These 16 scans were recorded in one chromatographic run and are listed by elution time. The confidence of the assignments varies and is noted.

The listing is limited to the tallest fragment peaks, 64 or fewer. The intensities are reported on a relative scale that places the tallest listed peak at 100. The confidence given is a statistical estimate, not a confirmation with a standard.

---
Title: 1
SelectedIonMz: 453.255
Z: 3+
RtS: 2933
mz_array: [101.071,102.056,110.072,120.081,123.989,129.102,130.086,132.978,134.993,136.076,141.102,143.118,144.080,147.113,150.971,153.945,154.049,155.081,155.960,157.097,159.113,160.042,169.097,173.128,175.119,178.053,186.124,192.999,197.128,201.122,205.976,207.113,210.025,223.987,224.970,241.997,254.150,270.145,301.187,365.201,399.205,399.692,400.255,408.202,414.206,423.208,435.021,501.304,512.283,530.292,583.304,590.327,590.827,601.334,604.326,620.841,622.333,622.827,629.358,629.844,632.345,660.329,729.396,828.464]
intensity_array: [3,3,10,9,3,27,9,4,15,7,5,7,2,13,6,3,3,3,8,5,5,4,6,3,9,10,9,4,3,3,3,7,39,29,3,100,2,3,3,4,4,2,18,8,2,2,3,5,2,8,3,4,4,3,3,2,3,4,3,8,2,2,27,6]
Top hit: VGSTK[Carbamidomethyl]VPMTPGVK
Confidence: likely, 70%
Annotation: y(7) 729.396, a(2) 129.102, y(4) 400.255, y(1) 147.113, y(1)-NH3 130.086, b(5) 530.292, y(12)++ 629.844, y(8) 828.464, y(5) 501.304, b(2) 157.097, y(7)++ 365.201, y(11)++ 601.334, b(6) 629.358, internal-PGV 254.150, y(6) 632.345, b(5)-H2O 512.283, y(12)-H2O++ 620.841

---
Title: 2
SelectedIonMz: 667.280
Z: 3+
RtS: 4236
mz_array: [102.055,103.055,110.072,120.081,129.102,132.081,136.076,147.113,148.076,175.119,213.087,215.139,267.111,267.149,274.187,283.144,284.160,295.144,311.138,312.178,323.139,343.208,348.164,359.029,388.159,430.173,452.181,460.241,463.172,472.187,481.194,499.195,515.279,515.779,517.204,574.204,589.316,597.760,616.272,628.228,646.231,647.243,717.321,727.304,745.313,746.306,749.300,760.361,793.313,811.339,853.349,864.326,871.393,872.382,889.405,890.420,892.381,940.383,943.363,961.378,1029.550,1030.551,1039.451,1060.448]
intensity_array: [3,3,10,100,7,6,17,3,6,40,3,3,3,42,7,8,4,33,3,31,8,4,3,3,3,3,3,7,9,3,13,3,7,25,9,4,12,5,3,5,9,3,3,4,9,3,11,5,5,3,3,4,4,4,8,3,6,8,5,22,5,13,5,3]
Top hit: FFESYHEVPDGTQC[Trioxidation]HR
Confidence: very likely, 90%
Annotation: imm. F 120.081, a(2) 267.149, y(1) 175.119, b(2) 295.144, y(2) 312.178, y(8) 961.378, imm. Y 136.076, y(8)++ 481.194, y(6) 749.300, imm. H 110.072, y(12)++ 745.313, y(3) 463.172, internal-ESYH 517.204, b(7) 940.383, b(8) 1039.451, y(8)-H2O 943.363, y(4)-NH3 574.204, y(7) 864.326, b(6) 811.339, internal-PD 213.087, y(8)-H2O++ 472.187, internal-HE 267.111, internal-SYH 388.159, internal-YHE 430.173, imm. E 102.055, y(9) 1060.448, y(14)++ 853.349

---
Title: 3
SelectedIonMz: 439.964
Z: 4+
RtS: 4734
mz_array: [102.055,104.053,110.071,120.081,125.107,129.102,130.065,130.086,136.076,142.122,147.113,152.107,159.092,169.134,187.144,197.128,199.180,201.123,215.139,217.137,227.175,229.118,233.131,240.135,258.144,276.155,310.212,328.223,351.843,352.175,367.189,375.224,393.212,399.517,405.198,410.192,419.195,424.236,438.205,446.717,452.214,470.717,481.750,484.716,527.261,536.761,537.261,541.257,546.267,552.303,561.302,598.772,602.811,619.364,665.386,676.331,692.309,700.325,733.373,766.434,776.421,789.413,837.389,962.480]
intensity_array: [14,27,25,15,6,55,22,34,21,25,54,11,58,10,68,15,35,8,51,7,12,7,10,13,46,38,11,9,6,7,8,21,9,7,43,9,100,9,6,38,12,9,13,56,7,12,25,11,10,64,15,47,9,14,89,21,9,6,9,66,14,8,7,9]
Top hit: [Formyl]-RKEEEHMIDWVEK
Confidence: toss-up, 55%
Runners-up: RK[Formyl]EEEHMIDWVEK - long shot, 10%
Too few site-determining ions to place the modification firmly.
Annotation, taking the likeliest candidate: b(6)++ 419.195, imm. W 159.092, b(7)++ 484.716, y(1)-H2O 129.102, y(1) 147.113, b(9)++ 598.772, y(2)-H2O 258.144, y(2) 276.155, y(1)-NH3 130.086, imm. M 104.053, imm. H 110.071, y(3) 375.224, y(5) 676.331, y(4) 561.302, imm. E 102.055, y(7)-NH3++ 452.214, b(8)++ 541.257, b(6)-H2O++ 410.192, internal-ID-CO 201.123, y(6) 789.413, b(6) 837.389, b(9)+++ 399.517, internal-ID 229.118, b(5) 700.325

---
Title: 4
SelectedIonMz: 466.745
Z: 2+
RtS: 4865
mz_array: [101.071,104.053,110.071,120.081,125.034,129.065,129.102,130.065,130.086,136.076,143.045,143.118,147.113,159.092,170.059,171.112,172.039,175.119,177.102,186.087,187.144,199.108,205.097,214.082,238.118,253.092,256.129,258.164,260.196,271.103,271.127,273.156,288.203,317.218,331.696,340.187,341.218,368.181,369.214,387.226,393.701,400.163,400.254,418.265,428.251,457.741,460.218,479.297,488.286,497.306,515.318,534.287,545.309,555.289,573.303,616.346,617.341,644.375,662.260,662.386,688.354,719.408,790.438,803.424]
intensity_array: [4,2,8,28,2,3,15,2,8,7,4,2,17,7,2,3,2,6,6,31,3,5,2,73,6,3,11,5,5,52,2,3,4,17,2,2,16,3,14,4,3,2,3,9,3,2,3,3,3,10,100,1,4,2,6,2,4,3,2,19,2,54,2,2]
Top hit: [Formyl]-GGAGFPTGLK
Confidence: very likely, 90%
Annotation: y(5) 515.318, b(3) 214.082, y(7) 719.408, b(4) 271.103, a(3) 186.087, imm. F 120.081, y(6) 662.386, y(3) 317.218, y(1) 147.113, y(1)-H2O 129.102, internal-PTGL 369.214, internal-PTG 256.129, y(5)-H2O 497.306, y(4) 418.265, y(1)-NH3 130.086, internal-GF-CO 177.102, internal-PTG-H2O 238.118, y(2) 260.196, y(5)++ 258.164, internal-PT 199.108, b(2) 143.045, internal-GA-CO 101.071, b(4)-H2O 253.092, internal-GL 171.112, y(4)-H2O 400.254, y(6)-H2O 644.375, internal-GA 129.065, internal-GL-CO 143.118, p-H2O++ 457.741, b(5)-H2O 400.163, y(8) 790.438, b(2)-H2O 125.034, y(6)++ 331.696, internal-GF 205.097

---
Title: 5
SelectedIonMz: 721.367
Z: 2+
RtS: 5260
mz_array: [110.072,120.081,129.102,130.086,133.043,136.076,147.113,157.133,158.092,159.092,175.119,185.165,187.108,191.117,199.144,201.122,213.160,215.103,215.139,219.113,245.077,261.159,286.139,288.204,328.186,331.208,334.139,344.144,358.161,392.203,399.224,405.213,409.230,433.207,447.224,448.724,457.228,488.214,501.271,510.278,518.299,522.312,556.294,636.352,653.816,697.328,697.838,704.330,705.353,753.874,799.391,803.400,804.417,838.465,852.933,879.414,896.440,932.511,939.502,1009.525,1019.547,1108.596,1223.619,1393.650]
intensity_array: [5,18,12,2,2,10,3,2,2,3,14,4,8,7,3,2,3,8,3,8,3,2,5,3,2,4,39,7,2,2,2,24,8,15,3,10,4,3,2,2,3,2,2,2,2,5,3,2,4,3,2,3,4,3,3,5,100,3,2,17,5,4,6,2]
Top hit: FADVIPM[Dioxidation]NLPHR
Confidence: very likely, 90%
Annotation: y(7) 896.440, b(3) 334.139, a(4) 405.213, imm. F 120.081, y(8) 1009.525, b(4) 433.207, y(1) 175.119, y(7)++ 448.724, internal-DV 215.103, y(3) 409.230, b(2) 219.113, internal-DV-CO 187.108, a(2) 191.117, y(10) 1223.619, internal-ADV 286.139, y(7)-NH3 879.414, imm. H 110.072, y(9) 1108.596, internal-VI-CO 185.165, internal-VI 213.160, internal-IPM[Dioxidation]N 488.214, y(6) 799.391, y(3)-NH3 392.203, y(1)-NH3 158.092, y(4) 522.312, internal-DVI 328.186, y(5) 636.352, internal-ADVI 399.224

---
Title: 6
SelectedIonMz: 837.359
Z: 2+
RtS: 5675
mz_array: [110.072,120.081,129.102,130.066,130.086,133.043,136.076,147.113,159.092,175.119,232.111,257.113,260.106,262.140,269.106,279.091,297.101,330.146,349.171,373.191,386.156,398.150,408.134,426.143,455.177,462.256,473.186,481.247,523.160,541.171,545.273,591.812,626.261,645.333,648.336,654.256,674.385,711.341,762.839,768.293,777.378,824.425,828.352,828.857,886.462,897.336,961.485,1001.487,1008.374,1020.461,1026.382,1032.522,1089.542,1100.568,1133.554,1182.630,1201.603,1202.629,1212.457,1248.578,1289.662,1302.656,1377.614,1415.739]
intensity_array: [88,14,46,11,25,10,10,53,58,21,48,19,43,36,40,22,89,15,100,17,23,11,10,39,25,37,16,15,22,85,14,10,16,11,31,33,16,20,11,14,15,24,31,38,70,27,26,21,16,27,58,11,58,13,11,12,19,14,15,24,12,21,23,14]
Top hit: [Formyl]-MHEDINEEWISDK
Confidence: very likely, 85%
Annotation: y(3) 349.171, b(2) 297.101, imm. H 110.072, b(4) 541.171, b(8) 1026.382, imm. W 159.092, y(1) 147.113, y(1)-H2O 129.102, a(2) 269.106, b(3) 426.143, p-H2O++ isotope 828.857, y(4) 462.256, y(2) 262.140, b(5) 654.256, p-H2O++ 828.352, y(5) 648.336, y(8) 1020.461, b(7) 897.336, y(1)-NH3 130.086, y(10) 1248.578, y(11) 1377.614, b(2)-H2O 279.091, b(4)-H2O 523.160, b(8)-H2O 1008.374, a(5) 626.261, b(9) 1212.457, y(6) 777.378, b(6) 768.293, y(9) 1133.554, a(3) 398.150, b(3)-H2O 408.134

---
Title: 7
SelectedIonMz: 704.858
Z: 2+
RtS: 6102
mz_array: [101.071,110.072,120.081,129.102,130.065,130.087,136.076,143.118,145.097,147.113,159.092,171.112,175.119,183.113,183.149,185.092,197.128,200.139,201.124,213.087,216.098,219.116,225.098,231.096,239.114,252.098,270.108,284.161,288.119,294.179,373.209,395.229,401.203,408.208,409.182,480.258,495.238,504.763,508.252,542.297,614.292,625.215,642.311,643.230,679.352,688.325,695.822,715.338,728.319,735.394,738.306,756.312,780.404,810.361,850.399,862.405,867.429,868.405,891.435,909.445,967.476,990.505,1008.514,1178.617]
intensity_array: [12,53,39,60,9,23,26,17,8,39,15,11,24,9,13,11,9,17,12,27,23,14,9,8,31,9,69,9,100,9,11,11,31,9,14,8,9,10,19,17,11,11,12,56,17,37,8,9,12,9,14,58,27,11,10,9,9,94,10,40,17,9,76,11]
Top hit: [Formyl]-TTGIVETHFTFK
Confidence: likely, 80%
Annotation: b(3) 288.119, y(8) 1008.514, b(3)-H2O 270.108, y(1)-H2O 129.102, imm. H 110.072, y(7) 909.445, y(1) 147.113, imm. F 120.081, b(4) 401.203, internal-TH 239.114, y(6) 780.404, b(2)-H2O 213.087, y(1)-NH3 130.087, y(5) 679.352, y(4) 542.297, internal-GI-CO 143.118, y(3) 395.229, y(10) 1178.617, internal-GI 171.112, a(4) 373.209, y(7)-H2O 891.435, y(8)++ 504.763, y(8)-H2O 990.505, y(2) 294.179, b(2) 231.096

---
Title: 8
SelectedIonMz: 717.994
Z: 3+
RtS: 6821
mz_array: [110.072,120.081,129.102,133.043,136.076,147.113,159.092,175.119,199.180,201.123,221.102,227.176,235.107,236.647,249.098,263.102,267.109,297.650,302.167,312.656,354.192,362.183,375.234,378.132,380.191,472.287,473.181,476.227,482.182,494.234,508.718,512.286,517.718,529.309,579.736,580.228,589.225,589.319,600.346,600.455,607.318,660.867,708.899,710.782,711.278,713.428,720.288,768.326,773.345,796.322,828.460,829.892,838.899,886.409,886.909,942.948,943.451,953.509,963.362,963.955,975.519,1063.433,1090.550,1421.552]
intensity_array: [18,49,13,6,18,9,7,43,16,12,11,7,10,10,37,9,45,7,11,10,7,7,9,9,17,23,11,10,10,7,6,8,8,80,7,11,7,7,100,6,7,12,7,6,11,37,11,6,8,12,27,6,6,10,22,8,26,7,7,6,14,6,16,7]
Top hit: EHINLGC[Carbamidomethyl]DVDFDIAGPSIR with an aluminium ion in place of three protons (+23.958 Da); the site is not settled
Confidence: very likely, 90%
Annotation: y(6) 600.346, y(5) 529.309, imm. F 120.081, b(2) 267.109, y(1) 175.119, y(7) 713.428, b(2)-H2O 249.098, y(8) 828.460, y(4) 472.287, imm. H 110.072, b(3) 380.191, y(10) 1090.550, y(9) 975.519, internal-SI 201.123, b(8)-H2O++ 473.181, b(12)-H2O++ 711.278, b(10)-H2O++ 580.228, b(8)++ 482.182, b(4)-H2O 476.227, y(4)++ 236.647, internal-DF-CO 235.107, internal-DF 263.102, internal-DFD 378.132, y(3) 375.234, y(5)-NH3 512.286, b(3)-H2O 362.183, b(12)-H2O 1421.552, b(5) 607.318, b(8) 963.362, b(10)++ 589.225, b(4) 494.234, imm. C(cam) 133.043

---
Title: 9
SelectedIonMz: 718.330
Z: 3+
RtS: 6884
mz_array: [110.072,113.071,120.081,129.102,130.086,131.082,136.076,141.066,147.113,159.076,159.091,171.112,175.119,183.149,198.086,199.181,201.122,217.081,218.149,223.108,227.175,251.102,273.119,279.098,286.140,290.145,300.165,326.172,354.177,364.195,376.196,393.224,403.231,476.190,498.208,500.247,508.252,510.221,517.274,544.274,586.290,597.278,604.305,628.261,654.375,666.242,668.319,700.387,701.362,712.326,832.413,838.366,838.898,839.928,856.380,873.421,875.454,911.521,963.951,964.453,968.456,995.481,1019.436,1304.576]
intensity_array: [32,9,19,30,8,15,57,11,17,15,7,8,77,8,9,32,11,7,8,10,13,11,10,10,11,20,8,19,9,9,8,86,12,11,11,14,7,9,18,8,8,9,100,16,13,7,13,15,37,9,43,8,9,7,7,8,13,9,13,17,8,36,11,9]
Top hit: [Formyl]-VVHAFDMEDLGDKAVYC[Carbamidomethyl]R
Confidence: long shot, 35%
Annotation: y(1) 175.119, imm. Y 136.076, imm. H 110.072, imm. F 120.081, y(5) 668.319, internal-DLG 286.140, y(3) 498.208, y(4) 597.278, p-H2O+++ 712.326, b(3) 364.195, y(8) 968.456

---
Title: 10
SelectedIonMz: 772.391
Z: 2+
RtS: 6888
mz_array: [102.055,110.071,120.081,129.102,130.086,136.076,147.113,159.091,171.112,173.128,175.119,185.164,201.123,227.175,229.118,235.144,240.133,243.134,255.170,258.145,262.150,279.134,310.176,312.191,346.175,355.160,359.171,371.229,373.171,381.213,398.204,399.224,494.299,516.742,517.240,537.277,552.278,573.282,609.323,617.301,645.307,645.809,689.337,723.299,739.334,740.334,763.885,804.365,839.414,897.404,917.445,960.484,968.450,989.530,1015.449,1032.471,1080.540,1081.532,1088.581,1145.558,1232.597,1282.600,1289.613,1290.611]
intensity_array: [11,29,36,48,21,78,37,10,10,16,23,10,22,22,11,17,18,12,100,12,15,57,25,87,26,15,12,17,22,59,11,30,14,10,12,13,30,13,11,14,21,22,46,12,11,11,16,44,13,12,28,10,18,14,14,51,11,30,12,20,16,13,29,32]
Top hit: [Formyl]-LLGSLDIDHNQYK
Confidence: very likely, 90%
Annotation: b(2) 255.170, b(3) 312.191, imm. Y 136.076, b(4)-H2O 381.213, y(8) 1032.471, y(1)-H2O 129.102, y(5) 689.337, y(6) 804.365, y(1) 147.113, y(11) isotope 1290.611, y(4) 552.278, b(4) 399.224, y(11) 1289.613, imm. H 110.071, y(7) 917.445, y(2) 310.176, y(11)++ isotope 645.809, a(2) 227.175, internal-GSLD 373.171, internal-SL 201.123, y(1)-NH3 130.086, y(11)++ 645.307, y(9) 1145.558, internal-LGS-H2O 240.133, a(4) 371.229, p-NH3++ 763.885, y(10) 1232.597, internal-SL-CO 173.128, y(8)-NH3 1015.449, b(5)-H2O 494.299, y(9)++ 573.282, y(8)++ isotope 517.240, internal-LGS 258.145, b(6)-H2O 609.323, internal-LD 229.118, internal-LG 171.112, y(8)++ 516.742

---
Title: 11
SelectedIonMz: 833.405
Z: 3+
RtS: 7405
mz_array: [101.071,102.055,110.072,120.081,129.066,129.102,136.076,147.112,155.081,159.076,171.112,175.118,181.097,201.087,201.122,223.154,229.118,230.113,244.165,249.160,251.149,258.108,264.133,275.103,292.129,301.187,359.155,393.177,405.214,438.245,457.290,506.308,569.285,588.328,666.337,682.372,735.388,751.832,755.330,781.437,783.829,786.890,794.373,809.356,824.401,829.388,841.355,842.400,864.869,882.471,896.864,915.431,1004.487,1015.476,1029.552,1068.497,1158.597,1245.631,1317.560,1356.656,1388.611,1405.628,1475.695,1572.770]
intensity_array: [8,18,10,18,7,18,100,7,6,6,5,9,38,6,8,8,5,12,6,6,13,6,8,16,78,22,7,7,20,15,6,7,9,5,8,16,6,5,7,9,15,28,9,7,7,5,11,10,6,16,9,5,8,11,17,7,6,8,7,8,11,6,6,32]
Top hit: YQLYTGAEPTT[Formyl]SEFTVLMHGPK
Confidence: toss-up, 60%
Runners-up: YQLYTGAEPT[Formyl]TSEFTVLMHGPK - long shot, 20%; YQLYTGAEPTTS[Formyl]EFTVLMHGPK - long shot, 5%
Too few site-determining ions to place the modification firmly.
Annotation, taking the likeliest candidate: imm. Y 136.076, b(2) 292.129, y(14) 1572.770, y(14)++ 786.890, y(3) 301.187, b(3) 405.214, imm. E 102.055, y(1)-H2O 129.102, imm. F 120.081, y(9) 1029.552, y(6) 682.372, b(2)-NH3 275.103, y(4) 438.245, internal-TGA 230.113, imm. H 110.072, y(15)-H2O++ 842.400, y(5) 569.285, y(7) 781.437, imm. Q 101.071, y(12)-H2O 1356.656, a(2) 264.133, y(11) 1245.631, internal-TV 201.122, y(1) 147.112, internal-TGAE 359.155, internal-GA 129.066, internal-YTGA 393.177, y(10) 1158.597, internal-TG 159.076, internal-GAE 258.108, internal-GP 155.081, y(2) 244.165, internal-AE 201.087, y(17)++ 915.431

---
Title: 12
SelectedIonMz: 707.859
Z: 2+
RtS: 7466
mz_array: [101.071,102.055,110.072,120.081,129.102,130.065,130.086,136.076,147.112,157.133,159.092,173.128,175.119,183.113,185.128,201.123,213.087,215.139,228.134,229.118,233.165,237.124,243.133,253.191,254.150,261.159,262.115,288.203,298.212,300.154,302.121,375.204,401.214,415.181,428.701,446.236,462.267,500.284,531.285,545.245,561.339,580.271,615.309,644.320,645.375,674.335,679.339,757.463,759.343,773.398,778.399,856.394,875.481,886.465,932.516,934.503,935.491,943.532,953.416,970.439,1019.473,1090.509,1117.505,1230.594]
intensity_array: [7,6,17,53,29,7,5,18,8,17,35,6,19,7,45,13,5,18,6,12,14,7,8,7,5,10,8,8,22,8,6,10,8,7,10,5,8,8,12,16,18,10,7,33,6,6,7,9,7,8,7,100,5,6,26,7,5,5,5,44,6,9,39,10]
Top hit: LALFNPDVSWD[Dehydrated]R
Confidence: toss-up, 60%
Runners-up: LALFNPDVS[Dehydrated]WDR - long shot, 25%
Too few site-determining ions to place the modification firmly.
Annotation, taking the likeliest candidate: y(7) 856.394, imm. F 120.081, b(2) 185.128, y(8) 970.439, y(9) 1117.505, imm. W 159.092, y(5) 644.320, b(3) 298.212, y(1) 175.119, a(2) 157.133, y(4) 545.245, internal-LF-CO 233.165, y(7)++ 428.701, internal-LFN 375.204, internal-LF 261.159, y(10) 1230.594, y(6) 759.343, internal-PD 213.087, internal-ALFN 446.236, y(8)-NH3 953.416

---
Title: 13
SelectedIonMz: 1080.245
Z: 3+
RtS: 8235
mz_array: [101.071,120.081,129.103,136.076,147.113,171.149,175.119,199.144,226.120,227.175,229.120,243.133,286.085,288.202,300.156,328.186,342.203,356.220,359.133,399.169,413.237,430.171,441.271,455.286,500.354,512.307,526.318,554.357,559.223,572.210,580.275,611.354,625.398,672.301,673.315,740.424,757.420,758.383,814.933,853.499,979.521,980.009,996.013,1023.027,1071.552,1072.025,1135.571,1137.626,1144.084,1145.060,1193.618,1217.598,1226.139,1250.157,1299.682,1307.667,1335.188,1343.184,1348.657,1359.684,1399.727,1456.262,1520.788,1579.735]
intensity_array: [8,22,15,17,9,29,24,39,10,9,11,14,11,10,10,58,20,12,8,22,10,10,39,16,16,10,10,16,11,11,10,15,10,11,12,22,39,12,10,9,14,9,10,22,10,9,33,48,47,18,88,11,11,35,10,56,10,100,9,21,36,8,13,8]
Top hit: VVELLADIVQNSSLEDS[Formyl]QIEKERDVILR
Confidence: likely, 65%
Runners-up: VVELLADIVQNSSLEDSQIEK[Formyl]ERDVILR - long shot, 20%
Too few site-determining ions to place the modification firmly.
Annotation, taking the likeliest candidate: y(23)++ 1343.184, y(20)++ 1193.618, b(3) 328.186, y(22)++ 1307.667, y(19)++ 1144.084, b(2) 199.144, b(4) 441.271, y(12)++ 757.420, y(24)++ 1399.727, y(21)++ 1250.157, y(19)-NH3++ 1135.571, a(2) 171.149, y(1) 175.119, b(7) 740.424, y(17)++ 1023.027, internal-VEL 342.203, y(4) 500.354, b(5) 554.357, internal-VELL 455.286, internal-EL 243.133, y(16)++ 979.521, y(26)++ 1520.788, internal-ELL 356.220, internal-VE 229.120, b(6) 625.398, internal-LAD 300.156, y(13)++ 814.933, internal-LLAD 413.237, y(2) 288.202, b(8) 853.499, internal-LL 227.175, imm. Q 101.071, y(25)++ 1456.262

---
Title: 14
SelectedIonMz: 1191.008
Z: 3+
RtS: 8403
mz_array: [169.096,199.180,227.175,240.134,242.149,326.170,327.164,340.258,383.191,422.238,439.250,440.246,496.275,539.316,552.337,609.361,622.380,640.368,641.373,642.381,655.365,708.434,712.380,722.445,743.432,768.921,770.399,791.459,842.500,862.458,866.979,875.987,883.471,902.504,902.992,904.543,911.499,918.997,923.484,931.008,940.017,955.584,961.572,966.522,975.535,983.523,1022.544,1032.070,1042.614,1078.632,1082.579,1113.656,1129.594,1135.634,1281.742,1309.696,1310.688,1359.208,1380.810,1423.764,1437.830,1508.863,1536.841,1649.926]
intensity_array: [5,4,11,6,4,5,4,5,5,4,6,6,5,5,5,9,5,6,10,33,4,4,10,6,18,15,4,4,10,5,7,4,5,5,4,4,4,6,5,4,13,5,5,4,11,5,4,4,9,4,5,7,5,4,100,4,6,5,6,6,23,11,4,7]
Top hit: LLLADEN[Deamidated]GRVGGINLLTAGALAGVPAASLVTPADVIK
Confidence: very likely, 95%
Annotation: y(13) 1281.742, y(6) 642.381, y(15) 1437.830, y(7) 743.432, b(15)++ 768.921, b(19)++ 940.017, b(2) 227.175, b(20)++ 975.535, y(16) 1508.863, y(13)++ 641.373, y(8) 842.500, b(14)++ 712.380, y(10) 1042.614, b(16) 1649.926, b(17)-H2O++ 866.979, y(11) 1113.656, internal-PAASL 440.246, internal-PAA 240.134, b(14) 1423.764, y(14) 1380.810, y(9) 955.584, b(18)-H2O++ 902.504, b(9) 983.523, b(10) 1082.579, internal-PA 169.096, b(3) 340.258, internal-PADVI 496.275, internal-PADV 383.191, internal-PAASLV 539.316, b(13) 1309.696, b(15) 1536.841, b(19)-H2O++ 931.008, b(17)++ 875.987, b(7) 770.399, a(2) 199.180, internal-GAL 242.149, b(18)++ 911.499, b(6) 655.365, b(18)-NH3++ 902.992, internal-PAAS 327.164, b(20)-H2O++ 966.522, b(21)++ 1032.070

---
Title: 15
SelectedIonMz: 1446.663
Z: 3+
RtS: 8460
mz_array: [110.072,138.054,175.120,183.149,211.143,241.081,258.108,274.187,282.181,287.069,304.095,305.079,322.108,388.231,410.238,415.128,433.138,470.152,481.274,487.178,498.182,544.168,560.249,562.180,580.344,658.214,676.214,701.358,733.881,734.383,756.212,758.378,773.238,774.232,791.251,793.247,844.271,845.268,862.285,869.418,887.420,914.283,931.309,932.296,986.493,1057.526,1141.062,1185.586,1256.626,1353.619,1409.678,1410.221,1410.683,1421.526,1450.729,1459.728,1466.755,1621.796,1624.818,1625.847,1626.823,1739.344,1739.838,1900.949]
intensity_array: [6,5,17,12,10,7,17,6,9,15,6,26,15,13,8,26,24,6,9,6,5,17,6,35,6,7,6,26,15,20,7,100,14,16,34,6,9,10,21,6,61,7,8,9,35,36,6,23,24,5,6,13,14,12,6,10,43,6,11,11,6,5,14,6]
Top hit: [Formyl]-EM[Oxidation]QENDASMQNVVFDYLHATAFQGTPLAQAVEGPSENVR
Confidence: likely, 80%
Annotation: y(7) 758.378, y(8) 887.420, y(14) 1466.755, y(10) 1057.526, b(4) 562.180, y(9) 986.493, b(6) 791.251, y(6) 701.358, b(2) 305.079, b(3)-H2O 415.128, y(12) 1256.626, b(3) 433.138, y(11) 1185.586, b(7) 862.285, y(14)++ isotope 734.383, internal-QE 258.108, y(1) 175.120, b(4)-H2O 544.168, b(6)-NH3 774.232, b(2)-H2O 287.069, y(14)++ 733.881, b(6)-H2O 773.238, y(3) 388.231, internal-PL-CO 183.149, b(12) 1421.526, y(16) 1624.818, internal-PL 211.143, b(7)-NH3 845.268, internal-PLA 282.181, internal-PLAQA 481.274, b(8)-NH3 932.296, b(7)-H2O 844.271, internal-PLAQ 410.238, b(8)-H2O 931.309, b(5)-H2O 658.214, b(2)-CH4SO 241.081, y(2) 274.187, internal-PLAQAV 580.344, internal-QEND 487.178, y(8)-H2O 869.418, imm. H 110.072, y(26)++ 1409.678, b(4)-CH4SO 498.182

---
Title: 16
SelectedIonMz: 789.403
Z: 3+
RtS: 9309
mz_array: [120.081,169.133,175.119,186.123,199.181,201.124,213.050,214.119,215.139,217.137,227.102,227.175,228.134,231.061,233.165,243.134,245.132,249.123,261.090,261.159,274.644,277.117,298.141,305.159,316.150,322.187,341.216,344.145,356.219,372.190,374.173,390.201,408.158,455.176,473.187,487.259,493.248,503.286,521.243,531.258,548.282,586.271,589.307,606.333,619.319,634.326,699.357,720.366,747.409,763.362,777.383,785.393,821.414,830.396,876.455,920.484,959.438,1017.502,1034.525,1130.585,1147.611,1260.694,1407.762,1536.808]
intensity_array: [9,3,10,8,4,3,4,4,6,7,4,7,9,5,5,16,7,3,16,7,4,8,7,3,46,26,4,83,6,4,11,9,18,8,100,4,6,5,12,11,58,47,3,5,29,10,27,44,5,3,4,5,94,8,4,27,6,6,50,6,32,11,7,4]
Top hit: [Formyl]-SDIEILMEFLLNVTTAPEFR
Confidence: very likely, 85%
Annotation: b(4) 473.187, y(7) 821.414, b(3) 344.145, y(4) 548.282, y(9) 1034.525, b(5) 586.271, a(3) 316.150, y(6) 720.366, y(10) 1147.611, y(5) 619.319, b(6) 699.357, y(8) 920.484, y(2) 322.187, internal-MEF 408.158, internal-IE 243.134, internal-ME 261.090, internal-LMEF 521.243, y(11) 1260.694, y(4)-NH3 531.258, internal-LME 374.173, y(1) 175.119, imm. F 120.081, internal-LN 228.134, internal-EFL 390.201, b(4)-H2O 455.176, b(7) 830.396, internal-EF 277.117, internal-NV-CO 186.123, internal-LM-CO 217.137, y(12) 1407.762, internal-APE 298.141, internal-FL 261.159, internal-LM 245.132, internal-IL 227.175, b(8) 959.438, y(9)-NH3 1017.502, y(10)-NH3 1130.585, internal-IEI 356.219, internal-IE-CO 215.139, internal-EFLL 503.286, b(2) 231.061, internal-FL-CO 233.165, y(4)++ 274.644, internal-NV 214.119, internal-IL-CO 199.181, internal-EFL-H2O 372.190, b(2)-H2O 213.050, internal-LLN 341.216, internal-PE 227.102, internal-EILM 487.259, y(13) 1536.808, y(2)-NH3 305.159, internal-EF-CO 249.123, internal-VT 201.124

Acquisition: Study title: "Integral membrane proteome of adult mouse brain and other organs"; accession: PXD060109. This one is from Mus musculus. Sample conditions: genotype: wild type; material: heart; extract: integral membrane fraction (carbonate-extracted); time: adult. Digestion: trypsin.